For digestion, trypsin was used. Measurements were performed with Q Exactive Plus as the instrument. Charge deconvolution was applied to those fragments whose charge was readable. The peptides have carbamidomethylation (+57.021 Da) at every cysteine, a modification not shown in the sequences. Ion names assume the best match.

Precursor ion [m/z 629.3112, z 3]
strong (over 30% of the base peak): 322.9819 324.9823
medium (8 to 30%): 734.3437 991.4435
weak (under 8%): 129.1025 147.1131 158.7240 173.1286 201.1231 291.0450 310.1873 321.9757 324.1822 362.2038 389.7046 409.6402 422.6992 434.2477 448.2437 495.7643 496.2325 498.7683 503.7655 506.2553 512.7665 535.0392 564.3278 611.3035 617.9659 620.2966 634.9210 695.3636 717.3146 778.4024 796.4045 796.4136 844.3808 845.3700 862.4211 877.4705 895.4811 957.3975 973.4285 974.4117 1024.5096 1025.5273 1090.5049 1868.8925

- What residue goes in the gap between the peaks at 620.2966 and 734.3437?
  With a residue mass of 114.0429, asparagine (N) matches the gap of 114.0471.

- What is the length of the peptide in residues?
  Number of residues: 17.

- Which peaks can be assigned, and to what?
  m/z 147.11: y(1) +K
m/z 362.20: y(3) +SQ
m/z 506.26: y(5) +GS
m/z 620.30: y(6) +N
m/z 734.34: y(7) +N
m/z 991.44: y(9) +EQ
m/z 496.23: y(9)++
m/z 1090.50: y(10) +V
m/z 564.33: b(5)
m/z 695.36: b(6) +M
m/z 796.41: b(7) +T
m/z 895.48: b(8) +V
m/z 448.24: b(8)++
m/z 1024.51: b(9) +E
m/z 512.77: b(9)++
m/z 129.10: y(1)-H2O
m/z 717.31: y(7)-NH3
m/z 844.38: y(8)-H2O
m/z 845.37: y(8)-NH3
m/z 422.70: y(8)-H2O++
m/z 973.43: y(9)-H2O
m/z 974.41: y(9)-NH3
m/z 778.40: b(7)-H2O
m/z 389.70: b(7)-H2O++
m/z 877.47: b(8)-H2O
m/z 503.77: b(9)-H2O++

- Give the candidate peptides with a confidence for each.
  AKHNLMTVEQNNGSSQK (confidence 99%)

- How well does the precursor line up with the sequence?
  The m/z calculates to 629.3110, so the error is +0.3 ppm.

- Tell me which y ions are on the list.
  y1, y3, y5, y6, y7, y9 and y10.

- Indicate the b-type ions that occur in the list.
  b5, b6, b7, b8 and b9.